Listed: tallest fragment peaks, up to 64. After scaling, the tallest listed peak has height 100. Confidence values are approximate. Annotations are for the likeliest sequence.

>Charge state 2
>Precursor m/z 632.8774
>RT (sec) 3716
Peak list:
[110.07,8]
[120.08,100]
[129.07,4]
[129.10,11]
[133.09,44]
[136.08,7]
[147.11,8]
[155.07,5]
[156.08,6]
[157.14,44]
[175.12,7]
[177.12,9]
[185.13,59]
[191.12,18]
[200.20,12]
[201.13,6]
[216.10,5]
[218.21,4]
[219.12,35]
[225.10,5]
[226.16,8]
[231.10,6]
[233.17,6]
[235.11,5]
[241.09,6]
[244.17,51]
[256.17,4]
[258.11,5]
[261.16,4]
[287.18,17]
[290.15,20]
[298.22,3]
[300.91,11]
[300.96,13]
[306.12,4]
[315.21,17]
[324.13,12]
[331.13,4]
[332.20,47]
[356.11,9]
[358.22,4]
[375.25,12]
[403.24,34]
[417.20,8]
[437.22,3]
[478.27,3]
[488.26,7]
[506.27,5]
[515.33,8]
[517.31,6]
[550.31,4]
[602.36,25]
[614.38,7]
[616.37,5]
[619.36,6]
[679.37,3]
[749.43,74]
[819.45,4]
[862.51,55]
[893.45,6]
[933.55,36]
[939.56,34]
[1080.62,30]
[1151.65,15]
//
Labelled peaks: 120.08 [imm(F)], 749.43 [y7], 185.13 [b2], 862.51 [y8], 244.17 [y2], 332.20 [b3], 157.14 [a2], 933.55 [y9], 219.12 [internal AF], 403.24 [b4], 1080.62 [y10], 602.36 [y6], 290.15 [internal AFA], 191.12 [internal AF-CO], 315.21 [y3], 1151.65 [y11], 129.10 [y1-H2O], 226.16 [y2-H2O], 515.33 [y5], 147.11 [y1], 201.13 [internal SL], 233.17 [internal LF-CO], 235.11 [internal FS], 819.45 [b8-H2O], 261.16 [internal LF]
Putative peptide: IAFALFSSLAPK
Match confidence: toss-up
Also possible: IAFAIFSSLAPK (toss-up)
Observed mass: 1263.740 Da

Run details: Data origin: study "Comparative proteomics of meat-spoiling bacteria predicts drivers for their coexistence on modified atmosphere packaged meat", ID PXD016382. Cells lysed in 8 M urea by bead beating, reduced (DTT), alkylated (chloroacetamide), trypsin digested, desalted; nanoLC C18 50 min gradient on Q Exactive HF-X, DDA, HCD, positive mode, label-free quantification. Experimental condition: material: bacterial cells; medium: meat simulation medium; time: exponential growth phase. The protease used was trypsin. Acquisition: HCD on Q Exactive HF-X.